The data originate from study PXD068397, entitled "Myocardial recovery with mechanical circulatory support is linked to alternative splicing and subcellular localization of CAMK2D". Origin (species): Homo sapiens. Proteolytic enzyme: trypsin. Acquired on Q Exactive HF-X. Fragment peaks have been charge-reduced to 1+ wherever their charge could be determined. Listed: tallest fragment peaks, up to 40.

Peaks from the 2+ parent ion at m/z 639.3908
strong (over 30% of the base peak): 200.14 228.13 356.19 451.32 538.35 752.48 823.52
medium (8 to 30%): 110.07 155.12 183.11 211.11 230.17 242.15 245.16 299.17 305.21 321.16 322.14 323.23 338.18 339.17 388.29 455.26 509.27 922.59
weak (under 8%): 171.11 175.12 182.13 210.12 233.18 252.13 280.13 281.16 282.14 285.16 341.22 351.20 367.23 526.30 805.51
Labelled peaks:
  171.11 int VA
  200.14 a2
  210.12 b2-H2O
  211.11 b2-NH3
  228.13 b2
  242.15 int LQ
  299.17 int QVA
  305.21 intact tag
  338.18 b3-H2O
  339.17 b3-NH3
  341.22 int LQV
  356.19 b3
  451.32 y1
  455.26 b4
  509.27 b5-NH3
  526.30 b5
  538.35 y2
  752.48 y4
  805.51 y5-H2O
  823.52 y5
  922.59 y6
Top candidate: NLQVALTSK(+304.21)
ID confidence: very high, 99%
Modifications: a TMTpro tag on K9 | Chemical formula: C50[13C]7H101N13[15N]2O17 | Theoretical neutral mass: 1276.7675 Da | Backbone bonds with an ion: 6 of 8 | Protein's organism: Homo sapiens